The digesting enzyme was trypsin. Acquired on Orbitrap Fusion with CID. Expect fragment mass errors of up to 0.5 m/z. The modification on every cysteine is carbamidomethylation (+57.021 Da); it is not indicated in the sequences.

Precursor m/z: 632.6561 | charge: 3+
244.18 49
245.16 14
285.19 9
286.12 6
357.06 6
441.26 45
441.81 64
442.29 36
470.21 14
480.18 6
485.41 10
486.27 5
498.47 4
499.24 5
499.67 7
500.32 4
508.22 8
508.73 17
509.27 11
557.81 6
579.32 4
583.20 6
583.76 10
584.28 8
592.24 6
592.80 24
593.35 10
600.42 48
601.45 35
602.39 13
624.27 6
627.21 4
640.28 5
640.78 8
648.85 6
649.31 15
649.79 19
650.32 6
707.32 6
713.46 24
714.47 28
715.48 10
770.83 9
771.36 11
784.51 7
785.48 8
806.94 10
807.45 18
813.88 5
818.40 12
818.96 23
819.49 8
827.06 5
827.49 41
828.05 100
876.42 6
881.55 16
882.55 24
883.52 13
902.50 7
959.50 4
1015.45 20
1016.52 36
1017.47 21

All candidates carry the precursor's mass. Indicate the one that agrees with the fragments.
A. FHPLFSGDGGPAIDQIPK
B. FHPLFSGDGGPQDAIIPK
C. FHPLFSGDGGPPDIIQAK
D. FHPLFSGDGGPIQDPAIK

The peptide is FHPLFSGDGGPAIDQIPK (A).

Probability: 99%
Assignments: 244.18 is y2, 485.41 is y4, 600.42 is y5, 713.46 is y6, 784.51 is y7, 881.55 is y8, 441.26 is y8(2+), 498.47 is y10(2+), 285.19 is b2, 1015.45 is b10, 508.73 is b10(2+), 592.24 is b12(2+), 649.31 is b13(2+), 770.83 is b15(2+), 827.06 is b16(2+), 624.27 is b5-18, 499.24 is b10-18(2+), 818.40 is b16-17(2+) or b16-18(2+)